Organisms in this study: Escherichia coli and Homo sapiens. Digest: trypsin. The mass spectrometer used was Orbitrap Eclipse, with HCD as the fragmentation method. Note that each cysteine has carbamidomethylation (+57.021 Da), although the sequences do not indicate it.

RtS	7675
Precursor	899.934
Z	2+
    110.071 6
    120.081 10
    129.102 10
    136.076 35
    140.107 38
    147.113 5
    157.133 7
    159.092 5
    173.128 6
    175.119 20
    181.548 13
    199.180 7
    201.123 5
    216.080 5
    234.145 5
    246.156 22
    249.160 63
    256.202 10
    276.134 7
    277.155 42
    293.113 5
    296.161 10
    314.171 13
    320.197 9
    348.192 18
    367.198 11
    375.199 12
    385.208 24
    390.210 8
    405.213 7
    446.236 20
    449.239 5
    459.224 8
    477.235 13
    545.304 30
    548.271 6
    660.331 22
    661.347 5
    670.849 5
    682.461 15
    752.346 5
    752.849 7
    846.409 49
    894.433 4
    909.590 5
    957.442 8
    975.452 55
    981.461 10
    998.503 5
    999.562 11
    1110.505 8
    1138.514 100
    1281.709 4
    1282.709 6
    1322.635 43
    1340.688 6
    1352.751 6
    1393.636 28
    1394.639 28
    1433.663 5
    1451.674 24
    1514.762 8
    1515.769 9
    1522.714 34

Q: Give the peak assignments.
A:
y1+ +R	175.12
y2+ +A	246.16
y3+ +E	375.20
y4+ +A	446.24
y5+ +V	545.30
y6+ +D	660.33
y7+ +W	846.41
y8+ +E	975.45
y9+ +Y	1138.51
y10+ +K[Propionyl]	1322.64
y11+ +E	1451.67
y12+ +A	1522.71
b2+ +YL	277.16
b3+ +A	348.19
b4+ +E	477.24
y8-H2O+	957.44
y11-H2O+	1433.66
y12-H2O++	752.85
b4-H2O+	459.22
a2+	249.16
a3+	320.20
a4+	449.24
YE internal	293.11
EK[Propionyl]-H2O internal	296.16
EK[Propionyl] internal	314.17
AEK[Propionyl]-H2O internal	367.20
AEK[Propionyl] internal	385.21
AEK[Propionyl]Y internal	548.27
imm(Y)	136.08
imm(W)	159.09

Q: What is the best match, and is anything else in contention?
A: YLAEK[Propionyl]YEWDVAEAR
Probability correct: 90%

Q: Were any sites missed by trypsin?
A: None present.

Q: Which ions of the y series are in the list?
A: y1, y2, y3, y4, y5, y6, y7, y8, y9, y10, y11 and y12.

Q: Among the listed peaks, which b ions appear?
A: b2, b3 and b4.